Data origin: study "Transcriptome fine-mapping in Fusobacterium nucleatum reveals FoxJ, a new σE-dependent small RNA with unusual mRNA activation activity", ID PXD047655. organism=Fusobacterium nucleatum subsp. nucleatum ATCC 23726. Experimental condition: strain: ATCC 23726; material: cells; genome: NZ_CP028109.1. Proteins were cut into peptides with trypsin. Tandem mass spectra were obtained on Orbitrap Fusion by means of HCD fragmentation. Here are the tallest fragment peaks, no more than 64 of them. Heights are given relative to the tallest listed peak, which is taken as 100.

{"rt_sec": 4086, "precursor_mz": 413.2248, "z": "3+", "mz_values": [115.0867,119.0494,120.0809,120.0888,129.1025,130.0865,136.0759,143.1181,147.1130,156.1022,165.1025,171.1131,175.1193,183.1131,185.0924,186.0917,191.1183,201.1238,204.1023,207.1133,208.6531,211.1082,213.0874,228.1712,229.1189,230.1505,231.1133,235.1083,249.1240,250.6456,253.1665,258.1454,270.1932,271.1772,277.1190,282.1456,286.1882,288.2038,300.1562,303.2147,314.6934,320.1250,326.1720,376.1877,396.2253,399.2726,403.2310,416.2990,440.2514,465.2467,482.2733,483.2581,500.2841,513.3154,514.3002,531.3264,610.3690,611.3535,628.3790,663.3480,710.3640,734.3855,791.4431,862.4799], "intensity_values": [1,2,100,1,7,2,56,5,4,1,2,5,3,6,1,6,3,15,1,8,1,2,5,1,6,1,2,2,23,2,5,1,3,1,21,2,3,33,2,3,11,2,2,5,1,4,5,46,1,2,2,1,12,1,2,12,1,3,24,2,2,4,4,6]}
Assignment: FEVAYPDLRK (very strong)
Modifications: none | Intensity explained: 79% | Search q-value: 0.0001 | Precursor neutral mass: 1236.653 Da | Stretches of unproven order: F1-E2
Ion assignments:
120.08 → F immonium
136.08 → Y immonium
416.30 → y3
628.38 → y5
249.12 → a2
277.12 → b2
201.12 → int EV-CO
531.33 → y4
314.69 → y5^2+
207.11 → int AY-CO
129.10 → y1-H2O
229.12 → int EV
862.48 → y7
143.12 → int VA-CO
213.09 → int PD
376.19 → b3
171.11 → int VA
791.44 → y6
399.27 → y3-NH3
147.11 → y1
286.19 → y2-NH3
611.35 → y5-NH3
303.21 → y2
270.19 → int LR
130.09 → y1-NH3
482.27 → int PDLR
282.15 → int EVA-H2O
300.16 → int EVA
211.11 → int EV-H2O
514.30 → y4-NH3
235.11 → int AY
326.17 → int PDL
208.65 → y3^2+
185.09 → int PD-CO
610.37 → y5-H2O
396.23 → y6^2+
513.32 → y4-H2O